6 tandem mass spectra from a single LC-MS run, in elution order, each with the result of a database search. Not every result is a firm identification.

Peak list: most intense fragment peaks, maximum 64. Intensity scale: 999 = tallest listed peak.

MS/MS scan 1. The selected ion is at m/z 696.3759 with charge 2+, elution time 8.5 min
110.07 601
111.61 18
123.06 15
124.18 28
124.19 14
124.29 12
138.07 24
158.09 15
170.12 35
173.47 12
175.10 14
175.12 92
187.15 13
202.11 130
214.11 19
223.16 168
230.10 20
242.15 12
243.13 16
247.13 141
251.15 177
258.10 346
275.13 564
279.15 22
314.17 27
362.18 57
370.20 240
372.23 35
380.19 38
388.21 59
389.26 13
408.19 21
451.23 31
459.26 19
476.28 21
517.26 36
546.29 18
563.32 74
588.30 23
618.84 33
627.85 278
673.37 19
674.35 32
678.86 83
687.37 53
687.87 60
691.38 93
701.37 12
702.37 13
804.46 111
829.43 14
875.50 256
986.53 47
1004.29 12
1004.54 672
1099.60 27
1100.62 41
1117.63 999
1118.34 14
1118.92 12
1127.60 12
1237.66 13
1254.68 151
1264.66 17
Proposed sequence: HHLEALQSSK(hib)R
Confidence in the match: good
Monoisotopic mass: 1390.7317 Da
Assigned peaks: 110.07: imm H; 158.09: y1-NH3; 175.12: y1; 223.16: int. HL-CO; 242.15: int. LQ; 243.13: int. LE; 247.13: a2; 251.15: int. HL; 275.13: b2; 314.17: int. LEA; 362.18: int. HLE-H2O; 370.20: b3-H2O; 372.23: y2-NH3; 380.19: int. HLE; 388.21: b3; 389.26: y2; 451.23: int. HLEA; 459.26: y3-NH3; 476.28: y3; 517.26: b4; 546.29: y4-NH3; 563.32: y4; 618.84: y10-H2O 2+; 627.85: y10 2+; 673.37: y5-H2O; 674.35: y5-NH3; 687.37: p-H2O 2+; 687.87: p-NH3 2+; 691.38: y5; 701.37: b6; 804.46: y6; 829.43: b7; 875.50: y7; 986.53: y8-H2O; 1004.54: y8; 1117.63: y9; 1237.66: y10-NH3; 1254.68: y10

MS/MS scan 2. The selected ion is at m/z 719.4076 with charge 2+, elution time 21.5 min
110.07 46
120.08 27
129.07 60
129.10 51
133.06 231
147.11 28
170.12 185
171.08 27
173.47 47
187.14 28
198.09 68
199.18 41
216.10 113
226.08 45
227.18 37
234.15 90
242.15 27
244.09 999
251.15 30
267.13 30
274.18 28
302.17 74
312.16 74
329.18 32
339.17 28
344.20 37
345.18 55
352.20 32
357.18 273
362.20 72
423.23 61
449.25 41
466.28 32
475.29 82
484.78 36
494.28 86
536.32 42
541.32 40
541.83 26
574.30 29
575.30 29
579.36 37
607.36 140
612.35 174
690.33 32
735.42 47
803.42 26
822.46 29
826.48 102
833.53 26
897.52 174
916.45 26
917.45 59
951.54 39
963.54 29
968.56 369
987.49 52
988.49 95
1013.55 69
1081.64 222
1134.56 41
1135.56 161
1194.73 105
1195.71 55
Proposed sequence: DQLLAAK(hib)HIQSK
Confidence in the match: good
Monoisotopic mass: 1436.7987 Da
Assigned peaks: 110.07: imm H; 129.10: y1-H2O; 147.11: y1; 199.18: int. LL-CO; 216.10: a2; 226.08: b2-H2O; 227.18: int. LL; 234.15: y2; 242.15: int. QL; 244.09: b2; 251.15: int. HI; 329.18: a3; 339.17: b3-H2O; 344.20: y3-H2O; 345.18: y3-NH3; 352.20: int. K(hib)H; 357.18: b3; 362.20: y3; 423.23: int. AK(hib)H; 475.29: y4; 484.78: y8 2+; 494.28: int. AAK(hib)H; 536.32: int. AK(hib)HI; 541.32: y9 2+; 612.35: y5; 826.48: b7; 897.52: y7; 951.54: y8-NH3; 963.54: b8; 968.56: y8; 1081.64: y9; 1194.73: y10

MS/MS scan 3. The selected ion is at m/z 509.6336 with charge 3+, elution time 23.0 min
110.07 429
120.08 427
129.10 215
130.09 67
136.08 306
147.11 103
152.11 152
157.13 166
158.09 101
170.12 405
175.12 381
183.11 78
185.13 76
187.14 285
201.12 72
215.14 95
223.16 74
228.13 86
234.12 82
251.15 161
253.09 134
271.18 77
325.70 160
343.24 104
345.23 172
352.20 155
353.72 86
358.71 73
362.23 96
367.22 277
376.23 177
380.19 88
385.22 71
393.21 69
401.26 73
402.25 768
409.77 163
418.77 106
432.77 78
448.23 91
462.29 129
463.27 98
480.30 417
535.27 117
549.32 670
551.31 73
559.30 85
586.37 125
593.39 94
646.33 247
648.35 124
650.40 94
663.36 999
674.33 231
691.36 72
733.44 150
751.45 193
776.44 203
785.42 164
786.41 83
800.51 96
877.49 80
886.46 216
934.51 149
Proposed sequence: KK(hib)HLGTLNFGGIR
Confidence in the match: fair
Other contenders: K(hib)KHLGTLNFGGIR (speculative)
Assigned peaks (first sequence): 110.07: imm H; 120.08: imm F; 158.09: y1-NH3; 175.12: y1; 187.14: int. TL-CO; 215.14: int. TL; 223.16: int. HL-CO; 228.13: int. LN; 251.15: int. HL; 271.18: y2-NH3; 325.70: b5 2+; 343.24: b2; 345.23: y3; 352.20: int. K(hib)H; 367.22: b6-H2O 2+; 376.23: b6 2+; 385.22: y4-NH3; 402.25: y4; 432.77: b7 2+; 462.29: b3-H2O; 480.30: b3; 549.32: y5; 646.33: y6-NH3; 650.40: b5; 663.36: y6; 733.44: b6-H2O; 751.45: b6; 776.44: y7; 877.49: y8; 934.51: y9

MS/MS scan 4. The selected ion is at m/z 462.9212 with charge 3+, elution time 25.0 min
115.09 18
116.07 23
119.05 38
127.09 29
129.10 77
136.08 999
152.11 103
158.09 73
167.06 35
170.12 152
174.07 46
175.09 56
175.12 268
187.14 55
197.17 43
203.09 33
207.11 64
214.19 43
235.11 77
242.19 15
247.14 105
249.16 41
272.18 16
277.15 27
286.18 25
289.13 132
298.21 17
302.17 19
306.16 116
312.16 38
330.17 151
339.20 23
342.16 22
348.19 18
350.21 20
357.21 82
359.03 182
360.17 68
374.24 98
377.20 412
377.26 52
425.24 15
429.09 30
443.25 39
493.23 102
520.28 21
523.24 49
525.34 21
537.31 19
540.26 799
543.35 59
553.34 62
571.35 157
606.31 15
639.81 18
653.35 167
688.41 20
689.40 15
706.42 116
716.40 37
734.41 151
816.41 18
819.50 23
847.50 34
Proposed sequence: KIDK(hib)YLYAMR
Confidence in the match: good
Monoisotopic mass: 1385.7377 Da
Assigned peaks: 136.08: imm Y; 158.09: y1-NH3; 175.09: int. AM-CO; 175.12: y1; 203.09: int. AM; 207.11: int. YA-CO; 214.19: a2; 235.11: int. YA; 242.19: b2; 249.16: int. YL-CO; 277.15: int. YL; 286.18: b4 2+; 289.13: y2-NH3; 302.17: int. DK(hib)-CO; 306.16: y2; 330.17: int. DK(hib); 339.20: b3-H2O; 348.19: int. LYA; 357.21: b3; 360.17: y3-NH3; 377.20: y3; 443.25: int. IDK(hib); 493.23: int. DK(hib)Y; 523.24: y4-NH3; 540.26: y4; 543.35: a4; 553.34: b4-H2O; 571.35: b4; 606.31: int. IDK(hib)Y; 653.35: y5; 706.42: a5; 716.40: b5-H2O; 734.41: b5; 816.41: y6; 819.50: a6; 847.50: b6

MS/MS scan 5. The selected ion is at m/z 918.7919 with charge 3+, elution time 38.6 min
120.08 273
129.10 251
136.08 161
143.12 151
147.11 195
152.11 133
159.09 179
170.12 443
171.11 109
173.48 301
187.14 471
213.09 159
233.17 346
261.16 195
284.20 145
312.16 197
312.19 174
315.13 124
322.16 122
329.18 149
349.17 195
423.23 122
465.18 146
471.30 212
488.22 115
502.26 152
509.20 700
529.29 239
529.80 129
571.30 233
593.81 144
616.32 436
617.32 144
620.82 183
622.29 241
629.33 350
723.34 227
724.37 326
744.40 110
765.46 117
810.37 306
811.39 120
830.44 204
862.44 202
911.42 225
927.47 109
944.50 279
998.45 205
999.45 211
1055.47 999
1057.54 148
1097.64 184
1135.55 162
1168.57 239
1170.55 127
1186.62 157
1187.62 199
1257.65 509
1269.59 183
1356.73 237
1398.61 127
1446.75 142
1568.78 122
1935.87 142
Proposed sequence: K(hib)NC(cam)LVKN(deam)LEAVETLGSTSTIC(cam)SDK
Confidence in the match: speculative
Other contenders: K(hib)N(deam)C(cam)LVKNLEAVETLGSTSTIC(cam)SDK (speculative)
Assigned peaks (first sequence): 129.10: y1-H2O; 143.12: int. AV-CO; 147.11: y1; 171.11: int. AV; 187.14: a1; 312.16: b2-NH3; 329.18: b2; 349.17: y3; 509.20: y4; 529.29: b8 2+; 593.81: b9 2+; 620.82: b10-NH3 2+; 622.29: y5; 629.33: b10 2+; 723.34: y6; 810.37: y7; 911.42: y8; 927.47: b7-NH3; 944.50: b7; 998.45: y9; 999.45: y9 M+1; 1055.47: y10; 1186.62: b9; 1187.62: b9 M+1; 1257.65: b10; 1269.59: y12; 1356.73: b11

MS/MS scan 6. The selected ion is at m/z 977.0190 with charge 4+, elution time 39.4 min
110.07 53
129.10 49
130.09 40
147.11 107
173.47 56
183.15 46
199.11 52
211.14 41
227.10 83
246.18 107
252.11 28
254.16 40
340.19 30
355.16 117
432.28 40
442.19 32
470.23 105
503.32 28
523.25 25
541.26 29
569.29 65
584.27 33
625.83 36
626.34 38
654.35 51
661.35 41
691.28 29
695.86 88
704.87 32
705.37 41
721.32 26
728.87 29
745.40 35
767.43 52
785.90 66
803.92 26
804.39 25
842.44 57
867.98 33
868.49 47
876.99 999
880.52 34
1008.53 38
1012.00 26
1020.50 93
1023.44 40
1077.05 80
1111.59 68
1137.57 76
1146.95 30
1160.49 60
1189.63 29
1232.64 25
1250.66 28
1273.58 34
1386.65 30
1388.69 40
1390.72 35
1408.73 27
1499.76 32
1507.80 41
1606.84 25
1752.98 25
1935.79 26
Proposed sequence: IPEQSVLLLHAC(cam)AHNPTGVDPRPEQWK(hib)EIASVVK
Confidence in the match: speculative
Assigned peaks: 110.07: imm H; 129.10: y1-H2O; 130.09: y1-NH3; 147.11: y1; 183.15: a2; 199.11: int. PT; 211.14: b2; 227.10: int. PE; 246.18: y2; 252.11: int. HN; 254.16: int. PR; 340.19: b3; 355.16: int. PEQ; 432.28: y4; 442.19: int. PEQS; 470.23: int. PTGVD; 503.32: y5; 541.26: int. PEQSV; 654.35: b6; 767.43: b7; 842.44: b15 2+; 867.98: y14-H2O 2+; 868.49: y14-NH3 2+; 876.99: y14 2+; 880.52: b8; 1077.05: b20 2+; 1111.59: y19 2+; 1752.98: y14

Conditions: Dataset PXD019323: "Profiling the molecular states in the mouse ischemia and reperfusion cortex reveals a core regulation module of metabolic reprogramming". This sample is of Mus musculus origin. Cleaved with trypsin. Spectra from Q Exactive Plus, fragmentation method HCD.